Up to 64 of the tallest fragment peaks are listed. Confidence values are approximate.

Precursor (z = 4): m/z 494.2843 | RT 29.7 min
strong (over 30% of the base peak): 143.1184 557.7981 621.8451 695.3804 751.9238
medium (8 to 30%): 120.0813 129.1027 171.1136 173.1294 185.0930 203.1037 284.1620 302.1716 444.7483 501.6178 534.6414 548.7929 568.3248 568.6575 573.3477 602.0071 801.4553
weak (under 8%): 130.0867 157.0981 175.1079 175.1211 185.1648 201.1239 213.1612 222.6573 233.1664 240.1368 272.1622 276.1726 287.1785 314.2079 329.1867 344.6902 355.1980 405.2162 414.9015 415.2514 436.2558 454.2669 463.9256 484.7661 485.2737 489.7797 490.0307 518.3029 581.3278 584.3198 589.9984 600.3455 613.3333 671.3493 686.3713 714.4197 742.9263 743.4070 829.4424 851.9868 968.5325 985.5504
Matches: no confident match
Precursor neutral mass: 1973.108 Da

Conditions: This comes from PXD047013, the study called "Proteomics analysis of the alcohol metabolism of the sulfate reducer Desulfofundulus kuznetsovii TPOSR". Derived from Desulfofundulus sp. TPOSR. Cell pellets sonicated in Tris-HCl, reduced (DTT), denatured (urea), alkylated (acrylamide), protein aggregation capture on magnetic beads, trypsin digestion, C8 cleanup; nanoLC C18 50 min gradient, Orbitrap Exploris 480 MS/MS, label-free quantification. Proteins were digested with trypsin. The spectra come from Orbitrap Exploris 480, and fragmentation was by HCD.